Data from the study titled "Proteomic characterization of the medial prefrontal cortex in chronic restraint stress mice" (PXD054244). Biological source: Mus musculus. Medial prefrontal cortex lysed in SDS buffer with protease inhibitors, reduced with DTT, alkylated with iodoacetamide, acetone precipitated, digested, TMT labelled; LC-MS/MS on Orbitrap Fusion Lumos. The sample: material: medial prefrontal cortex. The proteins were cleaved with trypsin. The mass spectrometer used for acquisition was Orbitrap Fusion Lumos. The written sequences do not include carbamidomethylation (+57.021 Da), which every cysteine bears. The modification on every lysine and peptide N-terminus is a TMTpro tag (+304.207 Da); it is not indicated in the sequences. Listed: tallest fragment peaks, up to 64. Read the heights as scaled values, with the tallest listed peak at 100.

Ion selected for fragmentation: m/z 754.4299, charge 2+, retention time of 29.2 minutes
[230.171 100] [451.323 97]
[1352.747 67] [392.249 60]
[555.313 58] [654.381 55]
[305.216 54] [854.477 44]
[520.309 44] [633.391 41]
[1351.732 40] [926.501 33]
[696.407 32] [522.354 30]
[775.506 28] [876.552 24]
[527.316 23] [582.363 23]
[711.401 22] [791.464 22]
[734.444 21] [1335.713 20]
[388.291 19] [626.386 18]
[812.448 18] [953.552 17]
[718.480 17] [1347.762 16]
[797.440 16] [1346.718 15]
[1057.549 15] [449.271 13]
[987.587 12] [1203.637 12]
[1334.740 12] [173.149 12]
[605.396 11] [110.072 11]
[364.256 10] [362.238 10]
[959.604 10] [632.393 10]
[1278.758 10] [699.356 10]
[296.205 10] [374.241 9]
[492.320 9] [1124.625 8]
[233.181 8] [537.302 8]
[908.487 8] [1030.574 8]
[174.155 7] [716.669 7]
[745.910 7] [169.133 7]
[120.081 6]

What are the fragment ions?
y1 451.323; y2 582.363; y3 696.407; y5 854.477; y6 953.552; b1 392.249; b2 555.313; b3 654.381; b4 711.401; b5 812.448; b6 926.501; b7 1057.549; b2-H2O 537.302; b6-H2O 908.487; a1 364.256; a2 527.316; a3 626.386; parent-NH3++ 745.910; intact tag 305.216

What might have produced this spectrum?
SYVGTNMK
ID confidence: 0.99
Probably co-isolated: GSAITGPVAK, charge 2, m/z 754.97; its peaks: b2 449.271; b3 520.309; b4 633.391; y4 718.480; b5 734.444; y5 775.506; b6 791.464; y6 876.552; b8 987.587